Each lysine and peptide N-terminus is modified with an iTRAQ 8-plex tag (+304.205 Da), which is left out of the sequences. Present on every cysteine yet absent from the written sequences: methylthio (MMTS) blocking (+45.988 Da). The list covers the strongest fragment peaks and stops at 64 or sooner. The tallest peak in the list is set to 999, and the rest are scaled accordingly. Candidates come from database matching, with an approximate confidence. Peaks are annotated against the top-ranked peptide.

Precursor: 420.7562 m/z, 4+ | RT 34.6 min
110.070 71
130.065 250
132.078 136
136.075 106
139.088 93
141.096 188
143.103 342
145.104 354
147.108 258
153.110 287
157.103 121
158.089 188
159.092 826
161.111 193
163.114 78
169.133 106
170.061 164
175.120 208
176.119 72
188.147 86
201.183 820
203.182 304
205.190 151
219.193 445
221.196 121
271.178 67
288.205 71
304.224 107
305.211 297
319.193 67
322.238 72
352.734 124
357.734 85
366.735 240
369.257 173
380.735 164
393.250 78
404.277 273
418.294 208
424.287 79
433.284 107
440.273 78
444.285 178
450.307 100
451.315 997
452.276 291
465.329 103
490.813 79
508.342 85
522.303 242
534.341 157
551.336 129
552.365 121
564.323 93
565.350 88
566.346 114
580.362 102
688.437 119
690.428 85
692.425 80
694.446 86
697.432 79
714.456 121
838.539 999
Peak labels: 451.315 -> y1+ +K | 366.735 -> b4++ | 522.303 -> b7++ +PVD | 714.456 -> b4-H2O+ | 357.734 -> b4-H2O++ | 159.092 -> immonium W | 305.211 -> whole tag
Ranking:
* RVATPVDWK - 0.90
Modifications: only the fixed ones
Formula: C63[13C]14H126N20[15N]2O19
Explained intensity: 22%
Bond coverage: 3 of 8
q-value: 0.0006
Precursor neutral mass: 1678.996 Da

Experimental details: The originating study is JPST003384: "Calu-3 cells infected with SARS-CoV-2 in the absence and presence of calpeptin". Species sampled: Homo sapiens. Conditions of this sample: strain: Calu-3; material: cells. For digestion, trypsin was used. The peptides were measured on TripleTOF 5600.